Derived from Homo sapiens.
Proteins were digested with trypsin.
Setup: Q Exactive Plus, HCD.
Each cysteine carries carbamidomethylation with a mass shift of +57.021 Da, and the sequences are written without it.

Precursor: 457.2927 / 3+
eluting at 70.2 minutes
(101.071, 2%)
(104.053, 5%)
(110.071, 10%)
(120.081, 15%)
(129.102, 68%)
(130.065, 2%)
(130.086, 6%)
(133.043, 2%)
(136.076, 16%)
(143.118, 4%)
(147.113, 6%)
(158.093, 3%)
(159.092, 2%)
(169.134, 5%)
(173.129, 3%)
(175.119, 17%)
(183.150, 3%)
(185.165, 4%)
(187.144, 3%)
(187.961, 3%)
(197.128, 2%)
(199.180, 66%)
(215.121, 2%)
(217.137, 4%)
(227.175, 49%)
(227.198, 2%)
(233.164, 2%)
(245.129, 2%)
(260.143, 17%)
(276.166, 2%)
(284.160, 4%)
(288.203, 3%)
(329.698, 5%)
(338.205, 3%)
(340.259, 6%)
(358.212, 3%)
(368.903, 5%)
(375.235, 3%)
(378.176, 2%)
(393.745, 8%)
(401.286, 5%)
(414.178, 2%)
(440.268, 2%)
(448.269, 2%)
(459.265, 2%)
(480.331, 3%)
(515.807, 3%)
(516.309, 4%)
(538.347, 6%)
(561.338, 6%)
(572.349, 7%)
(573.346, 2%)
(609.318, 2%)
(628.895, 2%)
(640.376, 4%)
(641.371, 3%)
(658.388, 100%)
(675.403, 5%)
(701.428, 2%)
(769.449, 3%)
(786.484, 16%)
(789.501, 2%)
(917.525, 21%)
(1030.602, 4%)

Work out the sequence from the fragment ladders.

Precursor m/z 457.2927 at 3+ works out to 1368.856 Da neutral mass.

Here is the y series, read from the C-terminus and starting from water plus a proton (19.018):
y1 175.119: +156.101 = R
y3 375.235: +200.116 = possibly L/I + S, or T + V (order not shown)
y5 561.338: +186.103 = possibly S + V (order not shown)
y6 658.388: +97.050 = P
y7 786.484: +128.096 = K
y8 917.525: +131.041 = M
y9 1030.602: +113.077 = L/I
Remainder from the last y ion to MH+: 339.26 = residues left unassigned

We read the b series from the N-terminus, starting from a proton (1.007):
b2 227.175: +226.168 = tentatively L/I + L/I
b3 340.259: +113.084 = L/I

Sequence with mass gaps: [226.168 Da]LLMKP[186.103 Da][200.116 Da]R. Any L could be I.

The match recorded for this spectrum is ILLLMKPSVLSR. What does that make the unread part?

226.168 Da is IL, whose residues add up to 226.168.
186.103 Da is SV, whose residues add up to 186.100.
200.116 Da is LS, whose residues add up to 200.116.
Its calculated mass is 1368.853 Da, and the precursor gives 1368.856.

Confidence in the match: near certain, 99%
Explained peaks:
175.119  y1 +R
375.235  y3 +LS
561.338  y5 +SV
658.388  y6 +P
329.698  y6++
786.484  y7 +K
393.745  y7++
917.525  y8 +M
459.265  y8++
1030.602  y9 +L
515.807  y9++
572.349  y10++ +L
628.895  y11++ +L
227.175  b2 +IL
340.259  b3 +L
158.093  y1-NH3
358.212  y3-NH3
640.376  y6-H2O
769.449  y7-NH3
440.268  b8-NH3++
199.180  a2
260.143  MK internal
284.160  PSV internal
104.053  immonium M
516.309  y9++ isotope